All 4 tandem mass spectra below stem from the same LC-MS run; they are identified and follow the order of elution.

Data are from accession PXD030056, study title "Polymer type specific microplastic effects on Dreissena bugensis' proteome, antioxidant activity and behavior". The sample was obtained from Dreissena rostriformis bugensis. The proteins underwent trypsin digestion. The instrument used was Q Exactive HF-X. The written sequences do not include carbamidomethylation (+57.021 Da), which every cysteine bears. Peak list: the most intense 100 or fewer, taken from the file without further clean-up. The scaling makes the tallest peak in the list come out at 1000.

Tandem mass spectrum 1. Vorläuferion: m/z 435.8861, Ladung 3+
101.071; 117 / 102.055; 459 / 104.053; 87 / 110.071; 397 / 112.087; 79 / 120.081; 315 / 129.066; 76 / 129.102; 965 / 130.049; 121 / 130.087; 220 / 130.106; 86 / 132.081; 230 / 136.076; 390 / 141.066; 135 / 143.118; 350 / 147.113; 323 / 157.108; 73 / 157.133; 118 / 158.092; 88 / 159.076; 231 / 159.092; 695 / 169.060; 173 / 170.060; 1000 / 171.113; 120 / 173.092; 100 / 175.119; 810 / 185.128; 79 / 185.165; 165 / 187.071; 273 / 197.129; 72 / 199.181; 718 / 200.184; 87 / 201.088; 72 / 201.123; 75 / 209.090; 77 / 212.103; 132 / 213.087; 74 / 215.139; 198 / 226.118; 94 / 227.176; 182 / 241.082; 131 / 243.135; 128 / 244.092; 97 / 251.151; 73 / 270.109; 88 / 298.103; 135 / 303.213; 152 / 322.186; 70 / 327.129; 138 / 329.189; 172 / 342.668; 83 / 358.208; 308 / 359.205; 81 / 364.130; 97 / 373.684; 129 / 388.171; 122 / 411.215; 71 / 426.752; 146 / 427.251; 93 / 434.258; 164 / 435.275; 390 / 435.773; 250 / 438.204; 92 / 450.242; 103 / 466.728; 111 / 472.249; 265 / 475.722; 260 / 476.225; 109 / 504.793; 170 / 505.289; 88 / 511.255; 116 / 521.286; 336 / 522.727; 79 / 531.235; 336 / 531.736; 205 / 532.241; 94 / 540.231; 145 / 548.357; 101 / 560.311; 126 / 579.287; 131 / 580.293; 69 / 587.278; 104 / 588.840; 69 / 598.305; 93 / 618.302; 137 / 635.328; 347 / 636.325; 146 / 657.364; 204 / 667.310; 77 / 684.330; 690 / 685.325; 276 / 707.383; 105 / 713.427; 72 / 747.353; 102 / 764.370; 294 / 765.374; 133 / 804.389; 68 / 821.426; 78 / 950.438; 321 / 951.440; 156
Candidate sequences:
- LLEGEENSMKR: 0.99
Interpreted peaks: 175.119 y(1), 199.181 a(2), 102.055 imm(E), 635.328 y(5), 531.235 y(9)-H2O^2, 521.286 y(4), 950.438 y(8), 764.370 y(6), 475.722 y(8)^2, 531.736 y(9)-H2O^2 M+1, 227.176 b(2), 434.258 y(3), 951.440 y(8) M+1, 303.213 y(2), 618.302 y(5)-NH3, 765.374 y(6) M+1, 373.684 y(6)-H2O^2, 476.225 y(8)^2 M+1, 747.353 y(6)-NH3, 532.241 y(9)-H2O^2 M+2, 438.204 y(7)-H2O^2, 158.092 y(1)-NH3, 104.053 imm(M), 200.184 a(2) M+1, 112.087 imm(R-NH3), 157.108 y(1)-H2O

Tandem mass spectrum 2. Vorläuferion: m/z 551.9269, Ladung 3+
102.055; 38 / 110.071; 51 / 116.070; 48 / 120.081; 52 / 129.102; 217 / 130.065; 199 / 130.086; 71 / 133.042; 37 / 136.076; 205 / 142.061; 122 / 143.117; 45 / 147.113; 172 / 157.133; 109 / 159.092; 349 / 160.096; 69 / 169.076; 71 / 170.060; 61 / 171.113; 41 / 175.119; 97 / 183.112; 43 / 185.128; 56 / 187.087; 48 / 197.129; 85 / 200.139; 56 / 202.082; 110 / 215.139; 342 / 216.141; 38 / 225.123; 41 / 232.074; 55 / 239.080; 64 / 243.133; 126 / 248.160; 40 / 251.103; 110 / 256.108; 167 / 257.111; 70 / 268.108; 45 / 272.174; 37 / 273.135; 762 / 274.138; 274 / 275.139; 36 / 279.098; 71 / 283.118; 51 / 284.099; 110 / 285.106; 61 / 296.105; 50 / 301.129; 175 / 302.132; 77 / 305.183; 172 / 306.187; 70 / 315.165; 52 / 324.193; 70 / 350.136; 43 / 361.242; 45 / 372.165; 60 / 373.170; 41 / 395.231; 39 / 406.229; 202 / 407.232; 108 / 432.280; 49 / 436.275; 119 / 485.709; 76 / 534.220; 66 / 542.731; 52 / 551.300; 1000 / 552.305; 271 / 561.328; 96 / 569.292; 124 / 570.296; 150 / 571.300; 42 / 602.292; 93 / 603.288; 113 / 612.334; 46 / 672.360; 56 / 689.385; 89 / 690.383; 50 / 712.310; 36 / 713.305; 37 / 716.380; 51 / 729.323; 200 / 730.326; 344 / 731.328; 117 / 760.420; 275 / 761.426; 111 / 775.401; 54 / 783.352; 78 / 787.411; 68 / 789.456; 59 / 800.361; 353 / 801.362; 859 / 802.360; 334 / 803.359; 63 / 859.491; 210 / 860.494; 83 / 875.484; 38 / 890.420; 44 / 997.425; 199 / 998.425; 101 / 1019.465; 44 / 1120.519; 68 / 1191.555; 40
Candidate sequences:
- IADYATEDYSSYKK: 0.90
Interpreted peaks: 129.102 y(1)-H2O, 136.076 imm(Y), 147.113 y(1), 157.133 a(2), 130.086 y(1)-NH3, 1120.519 y(9), 185.128 b(2), 775.401 y(6), 612.334 y(5), 890.420 y(7), 1019.465 y(8), 1191.555 y(10), 102.055 imm(E)

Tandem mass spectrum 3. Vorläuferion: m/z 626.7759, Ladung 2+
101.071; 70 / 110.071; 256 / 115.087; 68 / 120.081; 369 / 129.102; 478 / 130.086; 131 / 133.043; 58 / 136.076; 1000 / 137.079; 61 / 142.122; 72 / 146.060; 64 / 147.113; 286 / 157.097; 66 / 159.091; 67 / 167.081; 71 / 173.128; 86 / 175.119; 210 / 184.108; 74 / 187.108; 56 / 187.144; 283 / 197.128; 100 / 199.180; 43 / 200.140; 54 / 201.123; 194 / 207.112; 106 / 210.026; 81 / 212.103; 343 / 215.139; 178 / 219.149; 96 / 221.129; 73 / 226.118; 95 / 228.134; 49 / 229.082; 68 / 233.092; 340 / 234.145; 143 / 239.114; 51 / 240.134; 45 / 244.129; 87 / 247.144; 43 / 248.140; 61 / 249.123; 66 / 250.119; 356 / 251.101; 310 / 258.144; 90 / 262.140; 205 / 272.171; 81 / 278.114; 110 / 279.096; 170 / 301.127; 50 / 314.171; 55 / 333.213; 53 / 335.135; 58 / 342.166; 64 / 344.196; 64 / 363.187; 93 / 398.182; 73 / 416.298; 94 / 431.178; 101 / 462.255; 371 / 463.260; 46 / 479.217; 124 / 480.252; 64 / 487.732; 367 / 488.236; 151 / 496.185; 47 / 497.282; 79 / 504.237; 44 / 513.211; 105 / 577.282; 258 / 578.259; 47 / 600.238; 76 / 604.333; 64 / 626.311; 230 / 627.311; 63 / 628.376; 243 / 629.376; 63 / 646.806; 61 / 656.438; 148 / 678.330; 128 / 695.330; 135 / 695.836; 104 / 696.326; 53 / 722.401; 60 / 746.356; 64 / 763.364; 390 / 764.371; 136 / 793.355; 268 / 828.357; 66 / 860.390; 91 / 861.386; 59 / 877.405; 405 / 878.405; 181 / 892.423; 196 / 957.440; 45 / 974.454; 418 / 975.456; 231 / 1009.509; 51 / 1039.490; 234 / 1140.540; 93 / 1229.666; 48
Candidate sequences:
- YDPNWDSLDK: 0.99
Interpreted peaks: 136.076 imm(Y), 129.102 y(1)-H2O, 974.454 y(8), 877.405 y(7), 763.364 y(6), 462.255 y(4), 487.732 y(8)^2, 251.101 a(2), 147.113 y(1), 577.282 y(5), 975.456 y(8) M+1, 262.140 y(2), 878.405 y(7) M+1, 279.096 b(2), 488.236 y(8)^2 M+1, 764.371 y(6) M+1, 130.086 y(1)-NH3, 479.217 y(8)-NH3^2, 513.211 DPNW internal, 431.178 DSLD internal, 244.129 y(2)-H2O, 600.238 PNWDS internal, 398.182 PNW internal, 159.091 imm(W), 137.079 imm(Y) M+1, 463.260 y(4) M+1

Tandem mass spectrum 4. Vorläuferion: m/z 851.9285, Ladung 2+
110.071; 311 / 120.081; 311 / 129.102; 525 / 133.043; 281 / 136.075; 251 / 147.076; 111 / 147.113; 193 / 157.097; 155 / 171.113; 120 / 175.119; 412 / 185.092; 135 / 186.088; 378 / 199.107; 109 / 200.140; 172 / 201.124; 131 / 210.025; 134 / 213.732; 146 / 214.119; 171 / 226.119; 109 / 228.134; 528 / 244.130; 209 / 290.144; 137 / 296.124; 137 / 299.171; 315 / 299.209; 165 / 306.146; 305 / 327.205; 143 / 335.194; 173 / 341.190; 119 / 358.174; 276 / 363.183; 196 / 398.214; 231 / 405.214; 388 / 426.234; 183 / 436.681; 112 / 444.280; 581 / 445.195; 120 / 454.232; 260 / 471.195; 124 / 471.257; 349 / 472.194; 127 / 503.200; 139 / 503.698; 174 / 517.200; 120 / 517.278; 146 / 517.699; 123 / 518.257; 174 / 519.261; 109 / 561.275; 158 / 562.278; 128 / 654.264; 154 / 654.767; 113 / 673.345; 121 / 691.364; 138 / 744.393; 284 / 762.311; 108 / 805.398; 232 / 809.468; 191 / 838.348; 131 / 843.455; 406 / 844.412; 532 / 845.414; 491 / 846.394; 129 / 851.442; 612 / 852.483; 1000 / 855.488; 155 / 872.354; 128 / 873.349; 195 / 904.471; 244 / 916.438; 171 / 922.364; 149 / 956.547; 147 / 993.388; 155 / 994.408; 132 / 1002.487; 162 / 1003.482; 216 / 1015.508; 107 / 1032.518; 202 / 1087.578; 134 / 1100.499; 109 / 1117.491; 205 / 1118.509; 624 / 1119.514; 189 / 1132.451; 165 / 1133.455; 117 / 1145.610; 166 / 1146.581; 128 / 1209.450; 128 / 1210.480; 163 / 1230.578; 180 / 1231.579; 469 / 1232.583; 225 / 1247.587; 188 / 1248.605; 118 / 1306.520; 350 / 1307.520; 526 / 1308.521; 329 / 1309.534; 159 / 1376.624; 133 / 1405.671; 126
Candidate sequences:
- VAGVECMIVANDPTVK: 0.99
Interpreted peaks: 444.280 y(4), 228.134 b(3), 129.102 y(1)-H2O, 843.455 y(8), 744.393 y(7), 133.043 imm(C(cam)), 147.113 y(1), 1230.578 y(11)-NH3, 200.140 a(3), 299.209 a(4), 956.547 y(9), 327.205 b(4), 1087.578 y(10), 673.345 y(6), 171.113 b(2)
Looks chimeric with: SGVNLIDSAPWYGHGK, 2+, precursor 850.92. Ions: 244.130 b(3), 358.174 b(4), 398.214 y(4), 471.257 b(5), 561.275 y(5), 844.412 y(7)